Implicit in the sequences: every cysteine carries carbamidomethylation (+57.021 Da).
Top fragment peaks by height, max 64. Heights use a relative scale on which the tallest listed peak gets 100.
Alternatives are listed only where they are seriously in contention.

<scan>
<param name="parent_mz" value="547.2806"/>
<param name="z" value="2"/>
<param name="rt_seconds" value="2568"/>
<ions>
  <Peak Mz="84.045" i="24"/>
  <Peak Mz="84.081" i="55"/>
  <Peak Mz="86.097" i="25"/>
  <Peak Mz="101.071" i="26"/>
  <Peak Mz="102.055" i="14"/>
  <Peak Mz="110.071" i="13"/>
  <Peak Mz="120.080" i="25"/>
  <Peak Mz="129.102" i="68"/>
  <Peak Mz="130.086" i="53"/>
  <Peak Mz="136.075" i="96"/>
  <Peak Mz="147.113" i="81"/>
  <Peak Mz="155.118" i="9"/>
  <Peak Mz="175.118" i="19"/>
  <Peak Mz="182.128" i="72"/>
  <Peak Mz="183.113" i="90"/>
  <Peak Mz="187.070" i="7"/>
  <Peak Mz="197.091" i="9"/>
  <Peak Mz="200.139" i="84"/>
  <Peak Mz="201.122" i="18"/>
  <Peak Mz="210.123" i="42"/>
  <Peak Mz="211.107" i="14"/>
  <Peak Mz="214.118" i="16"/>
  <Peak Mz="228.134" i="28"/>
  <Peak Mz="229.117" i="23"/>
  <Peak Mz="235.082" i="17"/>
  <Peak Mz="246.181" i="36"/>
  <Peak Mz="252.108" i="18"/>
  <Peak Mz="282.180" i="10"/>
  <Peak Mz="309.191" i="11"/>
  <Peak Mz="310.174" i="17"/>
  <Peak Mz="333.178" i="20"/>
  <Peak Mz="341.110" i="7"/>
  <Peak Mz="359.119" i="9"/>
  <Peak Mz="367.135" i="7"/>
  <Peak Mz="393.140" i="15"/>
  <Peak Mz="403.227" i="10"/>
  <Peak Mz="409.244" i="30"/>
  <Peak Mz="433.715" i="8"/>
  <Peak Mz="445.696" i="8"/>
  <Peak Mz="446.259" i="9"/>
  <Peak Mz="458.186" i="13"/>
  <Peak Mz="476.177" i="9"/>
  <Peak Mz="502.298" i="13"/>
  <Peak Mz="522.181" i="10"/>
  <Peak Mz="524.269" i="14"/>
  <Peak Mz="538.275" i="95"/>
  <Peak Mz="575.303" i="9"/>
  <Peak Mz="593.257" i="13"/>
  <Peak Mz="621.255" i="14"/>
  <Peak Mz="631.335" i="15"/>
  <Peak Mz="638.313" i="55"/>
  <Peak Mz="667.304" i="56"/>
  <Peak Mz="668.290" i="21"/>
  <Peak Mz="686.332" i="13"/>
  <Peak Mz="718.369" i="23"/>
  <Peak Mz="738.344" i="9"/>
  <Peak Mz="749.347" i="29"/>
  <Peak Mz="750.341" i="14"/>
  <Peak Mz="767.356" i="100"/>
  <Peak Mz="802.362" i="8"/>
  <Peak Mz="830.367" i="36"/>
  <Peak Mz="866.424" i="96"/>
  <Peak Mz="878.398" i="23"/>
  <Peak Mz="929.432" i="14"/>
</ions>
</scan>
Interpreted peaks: 147.113 = y1, 246.181 = y2, 409.244 = y3, 524.269 = y4, 638.313 = y5, 767.356 = y6, 866.424 = y7, 433.715 = y7^2, 228.134 = b2, 129.102 = y1-H2O, 130.086 = y1-NH3, 749.347 = y6-H2O, 210.123 = b2-H2O, 211.107 = b2-NH3, 309.191 = b3-H2O, 310.174 = b3-NH3, 667.304 = b6-H2O, 668.290 = b6-NH3, 830.367 = b7-H2O, 929.432 = b8-H2O, 101.071 = a1, 200.139 = a2, 538.275 = p-H2O^2, 201.122 = int VE-CO, 229.117 = int VE, 341.110 = int END-H2O, 359.119 = int END, 393.140 = int NDY, 458.186 = int VEND, 522.181 = int ENDY, 84.045 = imm(E-H2O), 84.081 = imm(K-NH3), 102.055 = imm(E), 136.075 = imm(Y)
Possible identities:
1. QVVENDYVK - 99%
Calculated mass: 1092.5451 Da | Share of listed intensity explained: 70% | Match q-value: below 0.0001 | Protein match: Iron-siderophore ABC transporter (Binding lipoprotein) (BATR1942_20615, A0ABM5M4E2) | Residues: 268-276
Probable co-eluting peptide: NHDKEFYQEIGEK, 3+, precursor 546.26. Ions: 252.108 = b2, 333.178 = y3, 367.135 = b3, 446.259 = y4, 575.303 = y5

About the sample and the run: Sample organism: Bacillus atrophaeus ATCC 9372. Sample details: strain: ATCC 9372; material: spores; extract: SDS-PAGE single band, trypsin digest. The enzyme used for digestion was trypsin. MS instrument: Q Exactive HF.